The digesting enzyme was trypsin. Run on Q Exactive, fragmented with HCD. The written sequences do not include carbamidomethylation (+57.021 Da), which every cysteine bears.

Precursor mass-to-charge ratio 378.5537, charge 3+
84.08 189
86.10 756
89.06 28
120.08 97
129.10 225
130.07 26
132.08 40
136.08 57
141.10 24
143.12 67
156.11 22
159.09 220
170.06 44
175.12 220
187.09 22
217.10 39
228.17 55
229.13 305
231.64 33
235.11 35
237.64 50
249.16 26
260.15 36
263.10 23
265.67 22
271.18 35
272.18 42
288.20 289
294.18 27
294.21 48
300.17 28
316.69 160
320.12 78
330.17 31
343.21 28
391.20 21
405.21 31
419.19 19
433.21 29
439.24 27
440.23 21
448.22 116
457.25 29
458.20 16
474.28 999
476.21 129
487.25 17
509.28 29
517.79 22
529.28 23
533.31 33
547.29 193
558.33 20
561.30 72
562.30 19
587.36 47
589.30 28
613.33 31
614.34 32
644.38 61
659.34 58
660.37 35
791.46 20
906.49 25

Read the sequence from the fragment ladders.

The precursor m/z of 378.5537 at charge 3+ translates to a neutral mass of 1132.639 Da.

y ladder as read from the C-terminus, with water plus a proton (19.018) as the base:
y1 175.12: +156.10 = R
y2 288.20: +113.08 = L/I
y3 474.28: +186.08 = W
y4 587.36: +113.08 = L/I
y5 644.38: +57.02 = G
y6 791.46: +147.08 = F
y7 906.49: +115.03 = perhaps D
Remainder from the last y ion to MH+: 227.16 = tentatively A + R, or K + V, order unknown

With a proton (1.007) as the starting point, the b ladder from the N-terminus reads:
b2 228.17: +227.16 = tentatively K + V, order unknown
b(n) 547.29: +319.12 = an unassigned stretch
b(n) 660.37: +113.08 = L/I
Delta mass, final b ion to full peptide (MH+ minus water): 455.27 = an unassigned stretch

Putting the steps together: <227.16><115.03>FGLWLR. This is not a full sequence. L is written for L/I.

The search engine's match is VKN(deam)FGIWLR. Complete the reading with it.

VK accounts for the 227.16 gap (calc. 227.163).
N(deam) accounts for the 115.03 gap (calc. 115.027).
Total: 1132.639 Da calculated, 1132.639 Da from the precursor.

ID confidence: confident, 99%
Fragment ions:
m/z 175.12: y1
m/z 288.20: y2
m/z 474.28: y3
m/z 237.64: y3²⁺
m/z 587.36: y4
m/z 644.38: y5
m/z 791.46: y6
m/z 906.49: y7
m/z 517.79: y8²⁺
m/z 228.17: b2
m/z 547.29: b5
m/z 660.37: b6
m/z 271.18: y2-NH3
m/z 457.25: y3-NH3
m/z 229.13: y3-NH3²⁺
m/z 509.28: y8-NH3²⁺
m/z 529.28: b5-H2O
m/z 235.11: int N(deam)F-CO
m/z 263.10: int N(deam)F
m/z 272.18: int IW-CO
m/z 300.17: int IW
m/z 320.12: int N(deam)FG
m/z 391.20: int KN(deam)F
m/z 433.21: int N(deam)FGI
m/z 448.22: int KN(deam)FG
m/z 84.08: imm K-NH3
m/z 86.10: imm L/I
m/z 120.08: imm F
m/z 159.09: imm W